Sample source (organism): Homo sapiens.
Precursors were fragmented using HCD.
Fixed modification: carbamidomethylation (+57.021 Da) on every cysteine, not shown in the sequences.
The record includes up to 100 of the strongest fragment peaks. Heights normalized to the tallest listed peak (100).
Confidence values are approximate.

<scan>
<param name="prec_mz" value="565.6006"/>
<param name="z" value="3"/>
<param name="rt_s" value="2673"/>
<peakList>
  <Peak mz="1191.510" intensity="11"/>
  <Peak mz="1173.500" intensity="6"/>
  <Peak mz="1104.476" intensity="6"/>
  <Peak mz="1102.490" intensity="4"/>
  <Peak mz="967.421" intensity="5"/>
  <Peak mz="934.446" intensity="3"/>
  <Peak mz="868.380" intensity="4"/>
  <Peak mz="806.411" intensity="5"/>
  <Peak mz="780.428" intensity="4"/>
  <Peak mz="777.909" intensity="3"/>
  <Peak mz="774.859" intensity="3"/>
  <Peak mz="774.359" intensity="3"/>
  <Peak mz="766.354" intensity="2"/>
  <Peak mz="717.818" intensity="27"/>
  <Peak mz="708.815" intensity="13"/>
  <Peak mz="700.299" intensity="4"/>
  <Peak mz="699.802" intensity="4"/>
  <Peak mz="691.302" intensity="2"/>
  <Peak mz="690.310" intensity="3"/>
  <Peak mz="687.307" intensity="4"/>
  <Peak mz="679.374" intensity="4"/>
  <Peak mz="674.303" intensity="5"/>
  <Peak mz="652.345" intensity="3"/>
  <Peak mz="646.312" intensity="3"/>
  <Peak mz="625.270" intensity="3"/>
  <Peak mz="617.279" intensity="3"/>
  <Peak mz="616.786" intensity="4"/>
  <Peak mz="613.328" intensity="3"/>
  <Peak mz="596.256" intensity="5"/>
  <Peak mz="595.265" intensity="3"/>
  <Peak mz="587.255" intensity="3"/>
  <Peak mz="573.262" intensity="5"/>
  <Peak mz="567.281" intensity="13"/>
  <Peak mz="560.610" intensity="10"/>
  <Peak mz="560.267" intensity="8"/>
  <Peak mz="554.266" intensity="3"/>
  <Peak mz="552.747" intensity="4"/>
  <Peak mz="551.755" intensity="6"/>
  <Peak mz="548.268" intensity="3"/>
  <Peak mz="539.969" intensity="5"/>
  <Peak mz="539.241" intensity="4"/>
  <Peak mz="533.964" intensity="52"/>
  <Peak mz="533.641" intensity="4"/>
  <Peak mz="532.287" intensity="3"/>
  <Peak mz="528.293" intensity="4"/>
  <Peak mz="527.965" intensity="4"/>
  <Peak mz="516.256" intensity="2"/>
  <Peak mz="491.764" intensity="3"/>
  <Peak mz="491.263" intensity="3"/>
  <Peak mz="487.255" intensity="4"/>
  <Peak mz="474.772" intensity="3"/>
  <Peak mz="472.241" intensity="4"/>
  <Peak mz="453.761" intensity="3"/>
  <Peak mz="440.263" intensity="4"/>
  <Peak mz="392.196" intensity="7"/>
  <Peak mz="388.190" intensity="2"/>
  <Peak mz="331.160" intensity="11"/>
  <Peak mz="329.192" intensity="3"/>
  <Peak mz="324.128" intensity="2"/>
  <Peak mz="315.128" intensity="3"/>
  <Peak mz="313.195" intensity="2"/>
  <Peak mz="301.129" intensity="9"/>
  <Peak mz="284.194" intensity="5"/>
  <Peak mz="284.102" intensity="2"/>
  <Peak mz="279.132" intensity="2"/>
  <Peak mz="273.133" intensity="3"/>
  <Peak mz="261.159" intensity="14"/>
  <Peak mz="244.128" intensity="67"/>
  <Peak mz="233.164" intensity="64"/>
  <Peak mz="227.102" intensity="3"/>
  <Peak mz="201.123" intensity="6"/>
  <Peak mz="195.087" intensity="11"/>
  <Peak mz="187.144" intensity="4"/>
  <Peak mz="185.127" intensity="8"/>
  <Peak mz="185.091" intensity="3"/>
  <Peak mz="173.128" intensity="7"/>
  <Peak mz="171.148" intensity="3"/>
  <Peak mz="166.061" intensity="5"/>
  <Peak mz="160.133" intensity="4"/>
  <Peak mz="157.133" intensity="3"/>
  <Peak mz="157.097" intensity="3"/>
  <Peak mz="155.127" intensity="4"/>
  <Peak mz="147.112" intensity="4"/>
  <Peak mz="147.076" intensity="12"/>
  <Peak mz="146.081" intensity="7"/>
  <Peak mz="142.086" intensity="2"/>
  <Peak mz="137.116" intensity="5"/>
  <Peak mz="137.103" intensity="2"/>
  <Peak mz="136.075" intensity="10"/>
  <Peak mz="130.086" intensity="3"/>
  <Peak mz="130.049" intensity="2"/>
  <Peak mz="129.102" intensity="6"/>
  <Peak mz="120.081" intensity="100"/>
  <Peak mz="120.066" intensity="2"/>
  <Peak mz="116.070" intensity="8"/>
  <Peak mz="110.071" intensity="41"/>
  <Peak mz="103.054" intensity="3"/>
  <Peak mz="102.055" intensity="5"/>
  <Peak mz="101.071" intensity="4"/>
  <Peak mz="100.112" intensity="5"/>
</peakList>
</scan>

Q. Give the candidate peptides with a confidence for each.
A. FLSGTSPHGTNQHSPQ
Match confidence: 99%

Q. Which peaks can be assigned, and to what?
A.
m/z 101.071: imm. Q
m/z 110.071: imm. H
m/z 120.081: imm. F
m/z 130.049: y1-NH3
m/z 147.076: y1
m/z 157.097: int(SP-CO)
m/z 173.128: int(LS-CO)
m/z 185.091: int(SP)
m/z 195.087: int(HG)
m/z 201.123: int(LS)
m/z 227.102: y2-NH3
m/z 233.164: a2
m/z 244.128: y2
m/z 261.159: b2
m/z 331.160: y3
m/z 551.755: y10++
m/z 595.265: y11++
m/z 674.303: y13++
m/z 708.815: y14-H2O++
m/z 717.818: y14++
m/z 766.354: b15-NH3++
m/z 774.359: y15++
m/z 774.859: b15++
m/z 868.380: y8
m/z 1102.490: y10

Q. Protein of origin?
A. Dual E2 ubiquitin-conjugating enzyme/E3 ubiquitin-protein ligase BIRC6 (BIRC6, Q9NR09), residues 2765 to 2780.

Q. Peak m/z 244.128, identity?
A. m/z 244.128 is assigned as y2, that is, the last 2 residues (PQ), charge 1+.

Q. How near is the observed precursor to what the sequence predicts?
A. m/z calculated: 565.6009. Resulting error: -0.5 ppm.

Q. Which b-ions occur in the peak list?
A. b2 and b15.